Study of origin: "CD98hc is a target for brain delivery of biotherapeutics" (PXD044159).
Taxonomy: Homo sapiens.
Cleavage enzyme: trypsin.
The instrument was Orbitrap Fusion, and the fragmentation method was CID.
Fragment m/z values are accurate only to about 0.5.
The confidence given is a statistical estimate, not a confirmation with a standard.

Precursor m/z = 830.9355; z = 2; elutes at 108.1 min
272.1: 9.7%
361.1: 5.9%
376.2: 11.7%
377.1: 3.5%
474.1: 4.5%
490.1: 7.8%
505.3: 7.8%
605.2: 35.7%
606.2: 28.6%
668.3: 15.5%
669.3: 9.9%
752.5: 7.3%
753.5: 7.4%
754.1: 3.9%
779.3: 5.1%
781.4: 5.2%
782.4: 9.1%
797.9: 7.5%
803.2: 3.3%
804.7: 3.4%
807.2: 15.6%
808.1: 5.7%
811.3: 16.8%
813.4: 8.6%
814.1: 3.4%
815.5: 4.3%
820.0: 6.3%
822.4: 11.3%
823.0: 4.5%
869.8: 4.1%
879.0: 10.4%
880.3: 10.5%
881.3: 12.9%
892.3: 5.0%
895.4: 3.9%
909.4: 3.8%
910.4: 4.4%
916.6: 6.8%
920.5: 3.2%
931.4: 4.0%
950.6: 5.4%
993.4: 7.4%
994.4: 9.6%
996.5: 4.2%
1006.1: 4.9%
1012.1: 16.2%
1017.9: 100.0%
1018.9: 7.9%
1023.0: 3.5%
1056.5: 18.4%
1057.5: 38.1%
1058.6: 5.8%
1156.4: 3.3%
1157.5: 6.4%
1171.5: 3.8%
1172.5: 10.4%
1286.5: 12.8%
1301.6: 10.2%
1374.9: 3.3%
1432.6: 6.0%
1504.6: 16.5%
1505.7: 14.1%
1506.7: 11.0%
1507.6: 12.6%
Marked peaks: y1+ 376.2 | y2+ 505.3 | y3+ 668.3 | y4+ 781.4 | y5+ 909.4 | y6+ 1056.5 | y7+ 1171.5 | b1+ 361.1 | b2+ 490.1 | b3+ 605.2 | b5+ 880.3 | b6+ 993.4 | b7+ 1156.4 | y1+ iso1 377.1
Ranking: {"[+229.1629]-MEDFQIYEK[+229.1629]": "confident"}
Formula: C70[13C]8H119N13[15N]2O22S
Theoretical neutral mass: 1659.8584 Da
Explained intensity: 21%
Source protein: Guanine nucleotide exchange factor DBS (MCF2L, O15068)
Residues: 718-726
Stretches of unproven order: none